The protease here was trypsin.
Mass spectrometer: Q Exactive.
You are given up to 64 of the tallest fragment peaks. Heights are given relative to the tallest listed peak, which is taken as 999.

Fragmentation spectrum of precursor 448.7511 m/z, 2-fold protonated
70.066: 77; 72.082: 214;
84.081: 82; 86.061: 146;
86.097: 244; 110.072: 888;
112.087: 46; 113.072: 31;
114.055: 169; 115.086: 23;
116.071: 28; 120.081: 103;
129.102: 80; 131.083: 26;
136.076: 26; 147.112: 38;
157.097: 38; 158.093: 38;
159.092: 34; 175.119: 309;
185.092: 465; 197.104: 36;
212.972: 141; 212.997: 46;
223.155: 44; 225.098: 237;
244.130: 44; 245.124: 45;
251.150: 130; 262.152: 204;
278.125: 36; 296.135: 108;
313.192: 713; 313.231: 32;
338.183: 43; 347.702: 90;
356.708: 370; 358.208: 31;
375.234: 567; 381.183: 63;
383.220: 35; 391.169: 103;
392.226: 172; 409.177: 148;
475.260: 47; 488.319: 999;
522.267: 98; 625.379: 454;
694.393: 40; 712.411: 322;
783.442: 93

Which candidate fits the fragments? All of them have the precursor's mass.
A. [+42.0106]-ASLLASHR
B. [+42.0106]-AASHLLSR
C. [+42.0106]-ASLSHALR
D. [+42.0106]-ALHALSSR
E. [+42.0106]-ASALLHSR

[+42.0106]-AASHLLSR, choice B.

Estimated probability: 99%
Fragment ions: 175.119 y1 | 262.152 y2 | 375.234 y3 | 488.319 y4 | 625.379 y5 | 313.192 y5^2 | 712.411 y6 | 356.708 y6^2 | 783.442 y7 | 392.226 y7^2 | 114.055 b1 | 185.092 b2 | 409.177 b4 | 522.267 b5 | 158.093 y1-NH3 | 245.124 y2-NH3 | 358.208 y3-NH3 | 694.393 y6-H2O | 347.702 y6-H2O^2 | 383.220 y7-H2O^2 | 391.169 b4-H2O | 86.061 a1 | 157.097 a2 | 244.130 a3 | 197.104 int SH-CO | 223.155 int HL-CO | 225.098 int SH | 251.150 int HL | 278.125 int ASH-H2O | 296.135 int ASH | 338.183 int SHL | 86.097 immonium L/I | 110.072 immonium H | 112.087 immonium R-NH3